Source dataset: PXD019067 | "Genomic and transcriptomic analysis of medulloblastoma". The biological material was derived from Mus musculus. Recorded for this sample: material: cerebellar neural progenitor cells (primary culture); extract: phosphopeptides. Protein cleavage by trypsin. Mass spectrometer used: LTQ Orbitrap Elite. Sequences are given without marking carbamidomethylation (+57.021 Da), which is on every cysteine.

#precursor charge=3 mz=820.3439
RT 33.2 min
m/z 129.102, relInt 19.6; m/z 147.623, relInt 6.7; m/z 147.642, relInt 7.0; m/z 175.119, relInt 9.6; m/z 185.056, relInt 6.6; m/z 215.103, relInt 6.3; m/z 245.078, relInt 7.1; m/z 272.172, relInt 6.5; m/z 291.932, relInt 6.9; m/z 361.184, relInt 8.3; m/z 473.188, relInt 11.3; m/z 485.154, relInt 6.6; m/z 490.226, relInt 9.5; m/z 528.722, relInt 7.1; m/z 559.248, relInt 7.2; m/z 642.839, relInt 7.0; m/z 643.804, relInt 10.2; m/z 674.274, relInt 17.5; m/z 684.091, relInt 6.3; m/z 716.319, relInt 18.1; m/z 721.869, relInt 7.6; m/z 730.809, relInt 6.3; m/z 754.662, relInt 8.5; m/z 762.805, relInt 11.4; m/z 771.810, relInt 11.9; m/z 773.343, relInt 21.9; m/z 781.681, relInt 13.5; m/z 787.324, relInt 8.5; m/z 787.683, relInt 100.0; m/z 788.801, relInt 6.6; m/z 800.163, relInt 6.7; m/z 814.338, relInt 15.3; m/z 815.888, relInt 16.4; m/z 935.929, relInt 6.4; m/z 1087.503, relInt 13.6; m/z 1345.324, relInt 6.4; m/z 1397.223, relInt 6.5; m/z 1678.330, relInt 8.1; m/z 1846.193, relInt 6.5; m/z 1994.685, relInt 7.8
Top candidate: VDEEEEKTDAQEGKVDS[+79.9663]EGER
Reliability: high
Other contenders: none found
Precursor mass error: +3.2 ppm | Explained intensity: 58% | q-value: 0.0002 | Protein: R3H and coiled-coil domain-containing protein 1 (R3hcc1, Q8BSI6) | Position in protein: 280-300
Peak assignments: 175.12 [y1]; 215.10 [b2]; 245.08 [int. DE]; 361.18 [y3]; 473.19 [b4]; 490.23 [y4]; 528.72 [y9 2+]; 559.25 [y5-H3PO4]; 643.80 [y12-H3PO4 2+]; 674.27 [y6-H3PO4]; 730.81 [b13 2+]; 773.34 [y7-H3PO4]; 787.32 [y20 3+]; 787.68 [prec-H3PO4 3+]; 814.34 [prec-H2O 3+]; 815.89 [y15-H3PO4 2+]; 1087.50 [y10-H3PO4]